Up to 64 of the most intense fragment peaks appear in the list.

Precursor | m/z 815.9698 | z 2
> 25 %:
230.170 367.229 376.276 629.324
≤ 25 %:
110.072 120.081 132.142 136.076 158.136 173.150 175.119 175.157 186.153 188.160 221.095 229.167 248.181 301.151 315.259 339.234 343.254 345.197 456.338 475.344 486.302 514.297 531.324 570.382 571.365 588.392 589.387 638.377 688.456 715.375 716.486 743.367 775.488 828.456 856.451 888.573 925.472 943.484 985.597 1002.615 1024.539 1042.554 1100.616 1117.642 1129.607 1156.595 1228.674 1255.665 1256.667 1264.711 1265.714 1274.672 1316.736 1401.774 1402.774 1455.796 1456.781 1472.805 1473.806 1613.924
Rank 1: (+229.16)-HFDNISVNVK(+229.16)
ID confidence: confident, 99%
Calculated mass: 1629.9244 Da; Error: +0.4 ppm; Intensity explained: 72%; Cleavages seen: 9 of 9; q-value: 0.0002; Precursor neutral mass: 1629.925 Da; Residues whose order the peaks leave open: none
Marked peaks: {"imm. H": 110.072, "imm. F": 120.081, "intact tag": 230.170, "internal SVN": 301.151, "a1+": 339.234, "b1+": 367.229, "y1+": 376.276, "y2+": 475.344, "a2+": 486.302, "b2+": 514.297, "y3+": 589.387, "b3+": 629.324, "y4+": 688.456, "a4+": 715.375, "b4+": 743.367, "y5+": 775.488, "a5+": 828.456, "b5+": 856.451, "y6+": 888.573, "b6-H2O+": 925.472, "b6+": 943.484, "y7-NH3+": 985.597, "y7+": 1002.615, "b7-H2O+": 1024.539, "b7+": 1042.554, "y8-NH3+": 1100.616, "y8+": 1117.642, "b8+": 1156.595, "b9+": 1255.665, "y9+": 1264.711}

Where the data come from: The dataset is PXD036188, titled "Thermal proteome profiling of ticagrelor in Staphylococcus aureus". Origin (species): Staphylococcus aureus. Sample conditions: tmt mix: ticagrelor doses and temperatures (2D thermal proteome profiling). Digested with trypsin. The spectra were recorded on Q Exactive.